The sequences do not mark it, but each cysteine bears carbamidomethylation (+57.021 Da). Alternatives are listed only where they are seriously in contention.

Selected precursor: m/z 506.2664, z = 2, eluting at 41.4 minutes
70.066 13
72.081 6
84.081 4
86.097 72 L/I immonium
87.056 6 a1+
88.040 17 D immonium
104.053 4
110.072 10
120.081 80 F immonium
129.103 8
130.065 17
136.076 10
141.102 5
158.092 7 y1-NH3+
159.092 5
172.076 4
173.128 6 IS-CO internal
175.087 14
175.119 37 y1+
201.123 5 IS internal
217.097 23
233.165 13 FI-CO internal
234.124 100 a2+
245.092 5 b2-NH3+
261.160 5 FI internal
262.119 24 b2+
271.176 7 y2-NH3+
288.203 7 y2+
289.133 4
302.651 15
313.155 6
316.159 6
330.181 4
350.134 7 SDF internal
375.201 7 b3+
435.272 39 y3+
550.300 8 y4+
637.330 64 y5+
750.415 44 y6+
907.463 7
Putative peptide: NFISDFLR
Match confidence: 99%
Formula: C47H70N12O13
Precursor error: -0.3 ppm
Bonds covered: 6 of 7
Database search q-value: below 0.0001
Species: Echinococcus multilocularis
Observed mass: 1010.518 Da

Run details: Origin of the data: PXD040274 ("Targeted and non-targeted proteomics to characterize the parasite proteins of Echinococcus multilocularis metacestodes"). Source species: Echinococcus multilocularis. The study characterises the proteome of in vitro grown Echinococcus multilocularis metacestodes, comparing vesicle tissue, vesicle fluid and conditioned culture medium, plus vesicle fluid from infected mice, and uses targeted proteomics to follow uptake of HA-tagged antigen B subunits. Recorded for this sample: material: metacestode vesicle tissue; method: nanoLC C18, Q Exactive, data-dependent label-free. The digestion used trypsin. The fragments were produced by HCD.